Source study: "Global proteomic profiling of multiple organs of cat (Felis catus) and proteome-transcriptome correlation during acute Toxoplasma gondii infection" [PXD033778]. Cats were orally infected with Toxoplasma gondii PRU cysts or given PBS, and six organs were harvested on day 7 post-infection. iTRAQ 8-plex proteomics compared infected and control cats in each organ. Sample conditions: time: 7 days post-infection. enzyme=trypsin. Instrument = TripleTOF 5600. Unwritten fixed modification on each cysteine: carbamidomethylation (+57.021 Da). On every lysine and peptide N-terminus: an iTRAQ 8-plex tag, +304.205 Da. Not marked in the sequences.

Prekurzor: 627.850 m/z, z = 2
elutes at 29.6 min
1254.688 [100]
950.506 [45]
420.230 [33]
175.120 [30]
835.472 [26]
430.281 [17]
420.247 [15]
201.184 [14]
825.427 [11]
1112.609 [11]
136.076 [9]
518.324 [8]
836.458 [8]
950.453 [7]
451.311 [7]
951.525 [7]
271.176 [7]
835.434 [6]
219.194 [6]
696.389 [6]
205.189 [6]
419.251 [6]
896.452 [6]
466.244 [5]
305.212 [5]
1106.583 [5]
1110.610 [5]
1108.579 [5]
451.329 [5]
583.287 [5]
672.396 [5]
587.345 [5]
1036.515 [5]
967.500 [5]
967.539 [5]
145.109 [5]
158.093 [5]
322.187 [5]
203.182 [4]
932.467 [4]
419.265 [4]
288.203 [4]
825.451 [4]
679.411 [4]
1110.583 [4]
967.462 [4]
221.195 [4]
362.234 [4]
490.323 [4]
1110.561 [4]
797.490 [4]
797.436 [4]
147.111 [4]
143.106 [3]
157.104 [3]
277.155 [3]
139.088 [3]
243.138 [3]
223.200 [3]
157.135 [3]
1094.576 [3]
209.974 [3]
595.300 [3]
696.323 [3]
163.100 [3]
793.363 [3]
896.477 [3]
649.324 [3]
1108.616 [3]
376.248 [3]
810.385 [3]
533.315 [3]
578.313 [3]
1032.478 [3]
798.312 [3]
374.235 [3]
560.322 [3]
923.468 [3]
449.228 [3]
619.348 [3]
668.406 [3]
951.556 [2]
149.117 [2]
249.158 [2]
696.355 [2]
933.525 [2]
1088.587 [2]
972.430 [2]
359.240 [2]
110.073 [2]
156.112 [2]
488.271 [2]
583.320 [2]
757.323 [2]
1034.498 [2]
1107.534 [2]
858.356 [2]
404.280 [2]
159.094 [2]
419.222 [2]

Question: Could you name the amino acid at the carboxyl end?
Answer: The residue is arginine (R).

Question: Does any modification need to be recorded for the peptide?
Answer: No, none to report.

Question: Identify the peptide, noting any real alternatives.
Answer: DYLEAAIR (0.99)

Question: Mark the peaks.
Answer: y(1)+ 175.120; y(2)+ 288.203; y(3)+ 359.240; y(4)+ 430.281; y(6)+ 672.396; y(7)+ 835.472; b(1)+ 420.247; b(3)+ 696.389; b(4)+ 825.427; b(5)+ 896.477; b(6)+ 967.500; y(1)-NH3+ 158.093; y(2)-NH3+ 271.176; a(4)+ 797.436; prec-NH3++ 619.348; Imm-Y 136.076; whole tag 305.212

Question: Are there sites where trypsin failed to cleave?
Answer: Count: 0.

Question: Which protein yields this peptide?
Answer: RNA helicase (DHX15, A0ABI7YXM1), residues 422 to 429.

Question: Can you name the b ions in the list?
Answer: b1, b3, b4, b5 and b6.

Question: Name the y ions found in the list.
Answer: y1, y2, y3, y4, y6 and y7.